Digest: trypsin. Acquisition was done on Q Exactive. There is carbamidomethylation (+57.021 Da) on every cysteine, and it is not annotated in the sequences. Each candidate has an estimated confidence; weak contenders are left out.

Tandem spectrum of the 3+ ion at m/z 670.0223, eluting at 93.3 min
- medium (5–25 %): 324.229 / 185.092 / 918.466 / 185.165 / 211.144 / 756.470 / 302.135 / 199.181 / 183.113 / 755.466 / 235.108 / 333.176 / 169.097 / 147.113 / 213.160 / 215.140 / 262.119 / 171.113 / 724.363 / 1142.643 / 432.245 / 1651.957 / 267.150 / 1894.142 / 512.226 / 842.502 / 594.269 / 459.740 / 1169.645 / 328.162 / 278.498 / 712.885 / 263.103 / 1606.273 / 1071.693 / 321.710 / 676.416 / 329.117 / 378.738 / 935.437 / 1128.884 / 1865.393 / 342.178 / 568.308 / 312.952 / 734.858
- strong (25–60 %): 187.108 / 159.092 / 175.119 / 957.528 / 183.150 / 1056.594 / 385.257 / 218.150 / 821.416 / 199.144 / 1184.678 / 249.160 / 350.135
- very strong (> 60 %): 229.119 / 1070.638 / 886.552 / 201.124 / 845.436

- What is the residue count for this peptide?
  A total of 19 residues.

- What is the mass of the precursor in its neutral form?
  Subtract 1.00728 from the m/z and multiply the result by 3: 2007.045 Da.

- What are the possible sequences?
  GGPNWVNNIVDSPIIVDAK - 0.99

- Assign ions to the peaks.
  {"147.113": "y1+", "218.150": "y2+", "333.176": "y3+", "432.245": "y4+", "755.466": "y7+", "842.502": "y8+", "957.528": "y9+", "1056.594": "y10+", "512.226": "b5+", "201.124": "y2-NH3+", "594.269": "b6-NH3+", "935.437": "b9-NH3+", "302.135": "int. VDS", "324.229": "int. PII", "328.162": "int. VNN", "342.178": "int. NNI", "159.092": "immonium W"}

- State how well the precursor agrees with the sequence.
  Calculated m/z: 670.0215; error: +1.3 ppm.

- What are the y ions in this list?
  y1, y2, y3, y4, y7, y8, y9 and y10.

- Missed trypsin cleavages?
  No.